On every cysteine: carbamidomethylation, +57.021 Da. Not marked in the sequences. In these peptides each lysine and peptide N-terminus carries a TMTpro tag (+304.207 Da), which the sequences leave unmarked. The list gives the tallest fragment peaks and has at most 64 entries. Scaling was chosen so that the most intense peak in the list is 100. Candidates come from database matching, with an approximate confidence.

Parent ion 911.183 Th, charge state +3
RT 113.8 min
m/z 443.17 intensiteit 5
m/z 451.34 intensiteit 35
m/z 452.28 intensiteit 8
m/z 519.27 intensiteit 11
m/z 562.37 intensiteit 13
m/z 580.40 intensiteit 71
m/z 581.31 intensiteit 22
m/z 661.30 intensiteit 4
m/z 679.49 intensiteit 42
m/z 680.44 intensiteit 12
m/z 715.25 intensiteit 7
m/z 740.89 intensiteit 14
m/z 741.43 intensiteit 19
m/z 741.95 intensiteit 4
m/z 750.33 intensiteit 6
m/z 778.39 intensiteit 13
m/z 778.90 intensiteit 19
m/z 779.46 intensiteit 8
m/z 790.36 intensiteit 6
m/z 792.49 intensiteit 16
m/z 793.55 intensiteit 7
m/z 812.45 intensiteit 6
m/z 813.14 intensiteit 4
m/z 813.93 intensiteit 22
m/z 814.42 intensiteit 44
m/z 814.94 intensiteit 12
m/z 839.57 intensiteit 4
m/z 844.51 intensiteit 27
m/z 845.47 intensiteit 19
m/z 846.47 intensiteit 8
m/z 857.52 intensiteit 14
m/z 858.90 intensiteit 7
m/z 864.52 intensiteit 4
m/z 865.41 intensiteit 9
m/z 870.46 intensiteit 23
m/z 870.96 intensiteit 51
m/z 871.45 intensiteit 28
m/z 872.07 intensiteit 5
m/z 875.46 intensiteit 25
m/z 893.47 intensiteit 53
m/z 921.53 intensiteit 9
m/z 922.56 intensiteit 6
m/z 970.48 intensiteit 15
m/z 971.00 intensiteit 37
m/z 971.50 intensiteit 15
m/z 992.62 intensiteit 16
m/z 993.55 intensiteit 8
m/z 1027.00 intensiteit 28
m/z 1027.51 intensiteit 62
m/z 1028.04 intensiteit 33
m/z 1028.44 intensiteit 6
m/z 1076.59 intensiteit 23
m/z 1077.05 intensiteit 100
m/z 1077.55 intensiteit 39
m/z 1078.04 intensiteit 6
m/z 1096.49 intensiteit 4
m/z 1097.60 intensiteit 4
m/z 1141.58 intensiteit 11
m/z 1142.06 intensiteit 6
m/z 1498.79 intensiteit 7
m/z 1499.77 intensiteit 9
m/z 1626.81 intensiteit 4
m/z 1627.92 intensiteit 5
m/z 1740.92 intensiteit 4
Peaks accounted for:
y1 +K: 451.34
y2 +E: 580.40
y3 +V: 679.49
y4 +L: 792.49
y5 +E: 921.53
y6 +A: 992.62
b5: 844.51
b11: 1498.79
b12++ +G: 778.90
b13 +A: 1626.81
b13++: 814.42
b14++ +I: 870.96
b16++ +AE: 971.00
b17++ +L: 1027.51
b18++ +V: 1077.05
y2-H2O: 562.37
b11-H2O++: 740.89
b19++ or a8: 1141.58
y1 13C: 452.28
y2 13C: 581.31
y3 13C: 680.44
y4 13C: 793.55
b5 13C: 845.47
y5 13C: 922.56
y6 13C: 993.55
Top hit: IDPDVPVEETVGAIAELVEK
Assignment confidence: 99%
Could also be: none close
Chemical formula: C110[13C]14H205N23[15N]4O40 | Calculated mass: 2730.5188 Da | Explained intensity: 57% | Bonds covered: 10 of 19 | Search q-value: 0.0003 | Protein match: Aldo-keto reductase (KY5_2601, A0A291Q7E4) | Protein's organism: Streptomyces formicae | Order taken from the database: I1-V5, P6-V11

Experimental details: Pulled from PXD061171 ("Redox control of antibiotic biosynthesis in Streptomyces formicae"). Material from Streptomyces formicae was analysed. Sample details: material: whole-cell biomass; medium: SFM agar; time: 5 days growth. Proteins were proteolysed with trypsin. Spectra were recorded on Orbitrap Eclipse using CID fragmentation. Expect fragment mass errors of up to 0.5 m/z.